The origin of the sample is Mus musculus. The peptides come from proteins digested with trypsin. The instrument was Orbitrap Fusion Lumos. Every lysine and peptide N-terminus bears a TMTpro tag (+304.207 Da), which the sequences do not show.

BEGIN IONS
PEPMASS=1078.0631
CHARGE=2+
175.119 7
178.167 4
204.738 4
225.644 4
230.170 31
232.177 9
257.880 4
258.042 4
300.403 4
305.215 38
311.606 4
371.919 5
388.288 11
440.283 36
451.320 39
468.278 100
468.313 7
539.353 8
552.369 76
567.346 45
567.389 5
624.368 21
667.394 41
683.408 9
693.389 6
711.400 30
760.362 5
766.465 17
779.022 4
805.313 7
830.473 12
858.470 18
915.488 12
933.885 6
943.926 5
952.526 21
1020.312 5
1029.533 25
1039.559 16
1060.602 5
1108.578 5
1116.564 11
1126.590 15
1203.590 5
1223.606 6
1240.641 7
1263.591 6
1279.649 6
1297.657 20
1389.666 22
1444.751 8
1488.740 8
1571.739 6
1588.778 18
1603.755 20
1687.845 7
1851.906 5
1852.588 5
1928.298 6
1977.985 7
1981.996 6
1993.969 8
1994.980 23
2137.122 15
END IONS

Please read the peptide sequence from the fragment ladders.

The precursor appears at m/z 1078.0631 with charge 2+; its neutral mass is 2154.112 Da.

In the y series, reading runs from the C-terminus and begins at water plus a proton (19.018):
y1 451.320: +432.302 = K(+304.21)
y2 552.369: +101.049 = T
y3 667.394: +115.025 = D
y4 766.465: +99.071 = V
y ion 952.526: +186.061 = a gap (could be W, or A + D, or E + G, in either order)
y ion 1039.559: +87.033 = S
y ion 1126.590: +87.031 = S
y ion 1240.641: +114.051 = N
y ion 1297.657: +57.016 = G
y ion 1588.778: +291.121 = a gap (could be Q + Y, in either order)
y ion 1687.845: +99.067 = V
What remains between the final y ion and the whole peptide (MH+)? 467.27 = Y with the terminal +304.21

Reading from the N-terminal end, the b series starts at a proton (1.007):
b1 468.278: +467.271 = Y with the terminal +304.21
b2 567.346: +99.068 = V
b3 624.368: +57.022 = G
b4 711.400: +87.032 = S
b5 858.470: +147.070 = F
b6 915.488: +57.018 = G
b7 1029.533: +114.045 = N
b8 1116.564: +87.031 = S
b9 1203.590: +87.026 = S
b ion 1389.666: +186.076 = a gap (could be W, or A + D, or E + G, in either order)
b ion 1488.740: +99.074 = V
b ion 1603.755: +115.015 = D
Difference between MH+ less water and the last b ion: 533.35 = a gap (could be K(+304.21) + T, in either order)

Together the steps give YVGSFGNSS<gap 186.076>VDTK, with each open stretch written as its mass.

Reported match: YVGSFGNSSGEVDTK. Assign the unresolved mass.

- GE: calculated 186.064, observed 186.076
Its calculated mass is 2154.109 Da, and the precursor gives 2154.112.

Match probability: 0.99
Assignments:
mz,ion
451.320,y1+ +K
552.369,y2+ +T
667.394,y3+ +D
766.465,y4+ +V
952.526,y6+ +GE
1039.559,y7+ +S
1126.590,y8+ +S
1240.641,y9+ +N
1297.657,y10+ +G
1588.778,y13+ +GSF
1687.845,y14+ +V
468.278,b1+ +Y
567.346,b2+ +V
624.368,b3+ +G
711.400,b4+ +S
858.470,b5+ +F
915.488,b6+ +G
1029.533,b7+ +N
1116.564,b8+ +S
1203.590,b9+ +S
1389.666,b11+ +GE
1488.740,b12+ +V
1603.755,b13+ +D
1108.578,y8-H2O+
1223.606,y9-NH3+
1279.649,y10-H2O+
1571.739,y13-NH3+
693.389,b4-H2O+
440.283,a1+
539.353,a2+
683.408,a4+
830.473,a5+
305.215,intact tag